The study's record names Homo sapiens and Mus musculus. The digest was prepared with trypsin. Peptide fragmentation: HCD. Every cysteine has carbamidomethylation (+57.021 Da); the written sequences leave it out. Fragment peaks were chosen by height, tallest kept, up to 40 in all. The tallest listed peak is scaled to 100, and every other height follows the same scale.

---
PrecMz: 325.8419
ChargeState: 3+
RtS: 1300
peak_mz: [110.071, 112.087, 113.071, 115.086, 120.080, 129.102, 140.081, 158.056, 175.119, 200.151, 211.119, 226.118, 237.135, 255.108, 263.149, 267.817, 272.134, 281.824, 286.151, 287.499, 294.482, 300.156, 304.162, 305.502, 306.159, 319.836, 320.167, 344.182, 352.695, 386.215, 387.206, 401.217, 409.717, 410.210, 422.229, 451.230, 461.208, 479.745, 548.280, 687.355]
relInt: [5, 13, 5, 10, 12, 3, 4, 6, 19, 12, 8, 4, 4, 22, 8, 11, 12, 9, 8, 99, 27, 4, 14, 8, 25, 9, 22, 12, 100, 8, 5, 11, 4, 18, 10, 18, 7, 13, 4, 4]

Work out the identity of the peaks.
112.087 (immonium R-NH3), 120.080 (immonium F), 175.119 (y1), 226.118 (y3 2+), 255.108 (b2-NH3), 263.149 (b4 2+), 272.134 (b2), 286.151 (y2-H2O), 304.162 (y2), 319.836 (p-H2O 3+), 320.167 (p-NH3 3+), 344.182 (y5-NH3 2+), 352.695 (y5 2+), 410.210 (y6 2+), 451.230 (y3), 548.280 (y4), 687.355 (y5-NH3)

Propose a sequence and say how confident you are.
RDRPFER [99%]

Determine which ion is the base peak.
The peak at m/z 352.695 is the ion y5 2+, which here means the last 5 residues (RPFER), charge 2+.

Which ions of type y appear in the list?
y1, y2, y3, y4, y5 and y6.

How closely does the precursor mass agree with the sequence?
The calculated m/z is 325.8421, so the error is -0.8 ppm.